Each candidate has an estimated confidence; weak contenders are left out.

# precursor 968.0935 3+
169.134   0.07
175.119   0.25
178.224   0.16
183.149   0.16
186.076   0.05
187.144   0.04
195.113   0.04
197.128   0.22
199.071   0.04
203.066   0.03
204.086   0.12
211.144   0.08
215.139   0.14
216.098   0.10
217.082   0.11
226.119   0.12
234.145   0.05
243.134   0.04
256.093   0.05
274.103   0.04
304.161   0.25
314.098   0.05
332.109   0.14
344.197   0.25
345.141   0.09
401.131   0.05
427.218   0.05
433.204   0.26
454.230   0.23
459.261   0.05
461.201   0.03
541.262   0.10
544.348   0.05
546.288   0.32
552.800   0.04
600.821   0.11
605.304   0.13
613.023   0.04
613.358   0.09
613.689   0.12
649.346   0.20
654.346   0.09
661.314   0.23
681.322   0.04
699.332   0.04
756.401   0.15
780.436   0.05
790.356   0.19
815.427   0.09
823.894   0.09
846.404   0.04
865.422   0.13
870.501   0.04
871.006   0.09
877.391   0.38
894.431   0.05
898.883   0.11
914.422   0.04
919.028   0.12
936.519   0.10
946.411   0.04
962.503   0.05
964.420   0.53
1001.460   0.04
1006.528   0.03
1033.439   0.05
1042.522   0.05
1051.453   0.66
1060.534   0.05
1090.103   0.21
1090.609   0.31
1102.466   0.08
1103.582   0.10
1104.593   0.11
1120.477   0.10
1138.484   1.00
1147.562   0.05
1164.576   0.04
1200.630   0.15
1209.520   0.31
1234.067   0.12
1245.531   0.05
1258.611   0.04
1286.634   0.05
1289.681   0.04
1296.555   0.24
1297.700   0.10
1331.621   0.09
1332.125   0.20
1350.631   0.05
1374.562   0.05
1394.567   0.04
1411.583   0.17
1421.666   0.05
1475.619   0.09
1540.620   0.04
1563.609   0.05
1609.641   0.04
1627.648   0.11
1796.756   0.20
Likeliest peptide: ITFPLGGESGTSQSEDSASSSSEDIEER, probability 99%
Bond coverage: 20 of 27
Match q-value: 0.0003
Organism: Mus musculus
Observed mass: 2901.259 Da
Order taken from the database: I1-T2, F3-P4, L5-E8, S9-T11
Interpreted peaks: 1138.484 -> y10, 1051.453 -> y9, 964.420 -> y8, 877.391 -> y7, 546.288 -> y4, 1209.520 -> y11, 433.204 -> y3, 304.161 -> y2, 175.119 -> y1, 344.197 -> b3-18, 1296.555 -> y12, 454.230 -> int PLGGE, 661.314 -> y5, 197.128 -> b2-18, 790.356 -> y6, 1411.583 -> y13, 183.149 -> int PL-28, 332.109 -> int SED, 215.139 -> b2, 217.082 -> int ES, 1627.648 -> y15, 216.098 -> int SQ, 1120.477 -> y10-18, 541.262 -> int PLGGES, 815.427 -> b8, 345.141 -> int QSE, 211.144 -> int PL, 1060.534 -> b11, 1147.562 -> b12, 459.261 -> b4, 314.098 -> int SED-18, 1042.522 -> b11-18, 256.093 -> int GES-18, 1033.439 -> y9-18, 187.144 -> a2, 243.134 -> int IE, 1540.620 -> y14, 1609.641 -> y15-18, 274.103 -> int GES, 946.411 -> y8-18, 199.071 -> int ES-18, 1394.567 -> y13-17, 203.066 -> int DS

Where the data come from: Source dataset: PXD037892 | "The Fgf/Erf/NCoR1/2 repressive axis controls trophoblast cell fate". The sample under study is from Mus musculus. Sample conditions: strain: TSGFP trophoblast stem cell line; material: trophoblast stem cells; genotype: Tbl1x-3xFlag overexpression; treatment: PD0325901; dose: 3 µM; extract: anti-FLAG co-immunoprecipitation of nuclear extract, on-bead digest; method: Orbitrap Fusion Lumos. The digesting enzyme was trypsin. Method used for fragmentation: HCD.